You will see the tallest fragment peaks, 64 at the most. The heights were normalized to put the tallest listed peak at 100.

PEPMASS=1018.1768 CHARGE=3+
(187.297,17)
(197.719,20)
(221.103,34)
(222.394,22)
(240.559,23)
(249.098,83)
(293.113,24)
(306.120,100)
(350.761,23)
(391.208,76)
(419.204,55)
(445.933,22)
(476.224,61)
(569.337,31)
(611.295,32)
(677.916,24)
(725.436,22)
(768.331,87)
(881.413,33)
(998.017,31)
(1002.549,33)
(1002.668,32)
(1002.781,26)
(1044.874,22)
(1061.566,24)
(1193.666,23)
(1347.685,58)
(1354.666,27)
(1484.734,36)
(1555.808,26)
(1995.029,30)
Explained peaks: y12 at 1354.67, b2 +(pyro)-QH at 249.10, b3 +G at 306.12, b4 +I at 419.20, b5 +G at 476.22, b7 +YE at 768.33, b8 +I at 881.41, y5-CH4SO at 569.34, y9-CH4SO at 1061.57, y13-CH4SO at 1347.69, y20-CH4SO at 1995.03, a2 at 221.10, a4 at 391.21, int YE at 293.11
Peptide call: (pyro)-QHGIGYEIIPGITAAHGASAYSEIPLTM(ox)R
ID confidence: 0.90
PTMs: cyclisation to pyroglutamate on the N-terminus and oxidation on M28
Explained intensity: 62%
Bond coverage: 7 of 28
Protein: uroporphyrinogen-III C-methyltransferase (CT2238, Q8KAC5)
Neutral mass: 3051.509 Da

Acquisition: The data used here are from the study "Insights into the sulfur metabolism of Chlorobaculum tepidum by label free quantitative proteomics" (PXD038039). Sample origin: Chlorobaculum tepidum TLS. Enzymatic digestion was performed using trypsin. Frag. method: HCD.